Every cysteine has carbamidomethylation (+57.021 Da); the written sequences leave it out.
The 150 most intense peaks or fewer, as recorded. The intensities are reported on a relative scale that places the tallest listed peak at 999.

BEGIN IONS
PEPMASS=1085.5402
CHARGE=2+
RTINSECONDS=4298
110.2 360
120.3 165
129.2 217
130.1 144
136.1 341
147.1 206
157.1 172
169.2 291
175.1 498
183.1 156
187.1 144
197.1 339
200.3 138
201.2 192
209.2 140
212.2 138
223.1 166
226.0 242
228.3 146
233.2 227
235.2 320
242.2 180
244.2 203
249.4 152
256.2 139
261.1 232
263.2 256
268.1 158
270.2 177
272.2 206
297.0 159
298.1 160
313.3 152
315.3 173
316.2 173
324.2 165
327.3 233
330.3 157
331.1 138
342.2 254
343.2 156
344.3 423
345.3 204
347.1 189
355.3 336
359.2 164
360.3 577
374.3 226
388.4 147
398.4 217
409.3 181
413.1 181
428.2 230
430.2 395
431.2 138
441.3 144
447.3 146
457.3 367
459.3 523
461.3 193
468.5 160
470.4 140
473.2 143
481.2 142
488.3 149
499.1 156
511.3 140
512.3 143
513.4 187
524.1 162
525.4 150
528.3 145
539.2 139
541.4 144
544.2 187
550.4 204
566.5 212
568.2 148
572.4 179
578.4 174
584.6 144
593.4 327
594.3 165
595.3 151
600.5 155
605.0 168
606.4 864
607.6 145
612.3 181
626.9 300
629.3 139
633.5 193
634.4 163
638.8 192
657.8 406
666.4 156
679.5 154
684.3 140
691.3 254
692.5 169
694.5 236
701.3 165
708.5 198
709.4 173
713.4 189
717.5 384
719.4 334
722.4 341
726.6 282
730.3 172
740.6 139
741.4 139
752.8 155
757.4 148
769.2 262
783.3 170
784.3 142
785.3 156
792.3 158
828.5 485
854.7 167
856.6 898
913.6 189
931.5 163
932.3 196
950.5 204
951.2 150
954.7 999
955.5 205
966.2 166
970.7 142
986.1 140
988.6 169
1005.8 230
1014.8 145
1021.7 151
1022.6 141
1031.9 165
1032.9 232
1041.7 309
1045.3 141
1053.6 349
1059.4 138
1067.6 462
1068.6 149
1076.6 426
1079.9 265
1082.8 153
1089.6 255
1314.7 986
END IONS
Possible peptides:
1. DFPVFLHPQTHEEYALAR | 99%
Mods: none | Monoisotopic mass: 2169.0643 Da | Error: +0.7 ppm | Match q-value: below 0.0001
Ion assignments:
  110.2 Imm-H
  136.1 Imm-Y
  157.1 y1-18
  175.1 y1
  235.2 a2
  263.2 b2
  342.2 y3-17 or b3-18
  359.2 y3
  360.3 b3
  430.2 y4
  441.3 b4-18
  459.3 b4
  578.4 a5
  593.4 y5
  594.3 y5 M+1
  606.4 b5
  657.8 y11^2
  719.4 b6
  722.4 y6
  726.6 y12^2
  856.6 y14^2 or b7
  954.7 y16^2
  988.6 y8
  1076.6 precursor-18^2
  1089.6 y9
  1314.7 y11

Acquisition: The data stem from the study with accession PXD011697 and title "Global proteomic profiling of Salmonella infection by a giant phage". The sample: organism: Salmonella enterica serovar Typhimurium; material: cells; medium: M9CA medium with glucose. Enzyme: trypsin. Source instrument: Orbitrap Fusion Lumos. Fragments were measured at unit resolution, so match them within 0.5 m/z.